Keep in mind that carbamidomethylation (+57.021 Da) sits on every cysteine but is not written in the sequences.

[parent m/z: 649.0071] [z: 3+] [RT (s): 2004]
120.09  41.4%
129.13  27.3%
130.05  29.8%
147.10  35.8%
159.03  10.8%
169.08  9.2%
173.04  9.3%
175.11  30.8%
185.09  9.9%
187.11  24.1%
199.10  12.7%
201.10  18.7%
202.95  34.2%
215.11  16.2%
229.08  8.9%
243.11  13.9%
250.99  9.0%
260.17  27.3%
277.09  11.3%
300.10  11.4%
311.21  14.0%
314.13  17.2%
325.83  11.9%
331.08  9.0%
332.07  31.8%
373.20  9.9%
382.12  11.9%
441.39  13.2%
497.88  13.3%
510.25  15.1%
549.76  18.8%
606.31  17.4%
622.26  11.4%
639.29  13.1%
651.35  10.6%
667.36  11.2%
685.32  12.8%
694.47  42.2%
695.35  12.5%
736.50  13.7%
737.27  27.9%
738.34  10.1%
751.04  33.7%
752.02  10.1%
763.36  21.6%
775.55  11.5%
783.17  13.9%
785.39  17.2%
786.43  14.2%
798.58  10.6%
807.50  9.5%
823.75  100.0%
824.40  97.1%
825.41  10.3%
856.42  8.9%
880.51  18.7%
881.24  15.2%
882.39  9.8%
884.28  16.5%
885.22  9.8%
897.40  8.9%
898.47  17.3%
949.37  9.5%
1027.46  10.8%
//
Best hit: MAELLGSSEELFQHLLK
Match probability: 99%
PTMs: none
Error: -1.6 ppm
Share of listed intensity explained: 37%
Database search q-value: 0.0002
Neutral mass: 1943.999 Da
Matched peaks:
- F immonium, 120.09
- y1-NH3, 130.05
- y1, 147.10
- a2, 175.11
- y3²⁺, 187.11
- b2, 202.95
- y2-NH3, 243.11
- y2, 260.17
- b3, 332.07
- y3, 373.20
- y4, 510.25
- y10²⁺, 622.26
- y12²⁺, 694.47
- y13²⁺, 751.04
- y6, 785.39
- y14²⁺, 807.50
- y7-H2O, 880.51
- y7, 898.47
- y8, 1027.46

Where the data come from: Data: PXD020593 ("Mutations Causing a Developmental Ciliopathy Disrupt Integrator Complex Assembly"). Species listed for the study: Drosophila melanogaster and Homo sapiens. Recorded for this sample: strain: S2. The peptides result from digestion with trypsin. The mass spectrometer was Orbitrap Fusion. Fragment masses are of low resolution, good to about 0.5 m/z.